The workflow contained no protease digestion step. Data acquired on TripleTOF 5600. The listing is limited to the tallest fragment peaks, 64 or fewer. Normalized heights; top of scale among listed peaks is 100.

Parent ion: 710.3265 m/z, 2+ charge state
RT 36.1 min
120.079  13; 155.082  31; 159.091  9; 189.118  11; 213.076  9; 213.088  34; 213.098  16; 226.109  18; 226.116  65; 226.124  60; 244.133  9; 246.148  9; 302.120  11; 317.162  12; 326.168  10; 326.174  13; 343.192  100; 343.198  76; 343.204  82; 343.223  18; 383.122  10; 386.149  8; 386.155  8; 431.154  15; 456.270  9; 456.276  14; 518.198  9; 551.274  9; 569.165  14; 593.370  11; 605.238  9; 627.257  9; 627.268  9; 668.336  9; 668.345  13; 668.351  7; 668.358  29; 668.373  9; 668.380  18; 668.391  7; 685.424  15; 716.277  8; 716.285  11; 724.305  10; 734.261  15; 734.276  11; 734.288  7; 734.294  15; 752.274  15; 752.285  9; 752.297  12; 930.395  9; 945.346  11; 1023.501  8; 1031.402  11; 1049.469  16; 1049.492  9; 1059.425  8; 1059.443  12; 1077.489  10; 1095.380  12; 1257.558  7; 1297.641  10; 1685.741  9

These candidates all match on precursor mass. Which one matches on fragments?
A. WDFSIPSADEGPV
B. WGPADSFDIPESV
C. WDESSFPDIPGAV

It is C, WDESSFPDIPGAV. A count of matched b and y ions gives 1 for A, 0 for B and 11 for C.

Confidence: 99%
Annotated peaks: 189.118 y2; 246.148 y3; 343.198 y4; 456.276 y5; 668.358 y7; 302.120 b2; 431.154 b3; 518.198 b4; 605.238 b5; 752.285 b6; 1077.489 b9; 734.276 b6-H2O; 1059.443 b9-H2O; 724.305 a6; 1049.469 a9; 226.116 PGA internal; 326.174 PDI internal; 120.079 imm F; 159.091 imm W